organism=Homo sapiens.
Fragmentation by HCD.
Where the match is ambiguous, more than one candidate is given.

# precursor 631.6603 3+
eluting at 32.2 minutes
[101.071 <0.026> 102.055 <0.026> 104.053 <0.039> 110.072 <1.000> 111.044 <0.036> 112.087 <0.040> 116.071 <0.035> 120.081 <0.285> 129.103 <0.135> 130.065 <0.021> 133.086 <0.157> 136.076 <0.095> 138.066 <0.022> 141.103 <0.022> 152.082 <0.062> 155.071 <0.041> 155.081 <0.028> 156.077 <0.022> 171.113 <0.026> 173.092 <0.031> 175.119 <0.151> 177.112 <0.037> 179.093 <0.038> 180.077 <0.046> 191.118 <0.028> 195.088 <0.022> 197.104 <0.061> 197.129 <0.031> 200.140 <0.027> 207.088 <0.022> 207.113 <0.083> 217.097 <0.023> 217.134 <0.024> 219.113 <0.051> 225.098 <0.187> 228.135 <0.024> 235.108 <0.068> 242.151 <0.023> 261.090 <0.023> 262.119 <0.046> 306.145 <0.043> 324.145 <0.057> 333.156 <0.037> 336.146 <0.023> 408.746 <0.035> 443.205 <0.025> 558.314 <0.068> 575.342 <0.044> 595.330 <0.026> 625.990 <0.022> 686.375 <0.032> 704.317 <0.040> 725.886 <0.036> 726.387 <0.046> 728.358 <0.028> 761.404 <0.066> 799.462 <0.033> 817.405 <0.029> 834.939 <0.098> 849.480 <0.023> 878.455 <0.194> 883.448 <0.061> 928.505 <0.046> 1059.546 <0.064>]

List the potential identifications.
1. HSFAFNIMEIQPFRR (prob. 0.99)

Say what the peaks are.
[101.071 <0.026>[imm Q] 102.055 <0.026>[imm E] 104.053 <0.039>[imm M] 110.072 <1.000>[imm H] 111.044 <0.036>[?] 112.087 <0.040>[imm R-NH3] 116.071 <0.035>[?] 120.081 <0.285>[imm F] 129.103 <0.135>[?] 130.065 <0.021>[?] 133.086 <0.157>[?] 136.076 <0.095>[?] 138.066 <0.022>[?] 141.103 <0.022>[?] 152.082 <0.062>[?] 155.071 <0.041>[?] 155.081 <0.028>[?] 156.077 <0.022>[?] 171.113 <0.026>[?] 173.092 <0.031>[?] 175.119 <0.151>[y1+] 177.112 <0.037>[?] 179.093 <0.038>[?] 180.077 <0.046>[?] 191.118 <0.028>[internal-FA-CO] 195.088 <0.022>[?] 197.104 <0.061>[a2+] 197.129 <0.031>[?] 200.140 <0.027>[internal-NI-CO] 207.088 <0.022>[b2-H2O+] 207.113 <0.083>[internal-SF-CO] 217.097 <0.023>[internal-SF-H2O] 217.134 <0.024>[?] 219.113 <0.051>[internal-FA] 225.098 <0.187>[b2+] 228.135 <0.024>[internal-NI] 235.108 <0.068>[internal-SF] 242.151 <0.023>[internal-IQ] 261.090 <0.023>[internal-ME] 262.119 <0.046>[internal-FN] 306.145 <0.043>[internal-SFA] 324.145 <0.057>[?] 333.156 <0.037>[internal-AFN] 336.146 <0.023>[?] 408.746 <0.035>[y6++] 443.205 <0.025>[b4+] 558.314 <0.068>[y4-NH3+] 575.342 <0.044>[y4+] 595.330 <0.026>[y9++] 625.990 <0.022>[precursor-NH3+++] 686.375 <0.032>[y5-NH3+] 704.317 <0.040>[b6+] 725.886 <0.036>[y11++] 726.387 <0.046>[y11++ M+1] 728.358 <0.028>[?] 761.404 <0.066>[y12++] 799.462 <0.033>[y6-NH3+] 817.405 <0.029>[b7+] 834.939 <0.098>[y13++] 849.480 <0.023>[?] 878.455 <0.194>[y14++] 883.448 <0.061>[?] 928.505 <0.046>[y7-NH3+] 1059.546 <0.064>[y8-NH3+]]

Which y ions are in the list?
y1, y4, y6, y9, y11, y12, y13 and y14.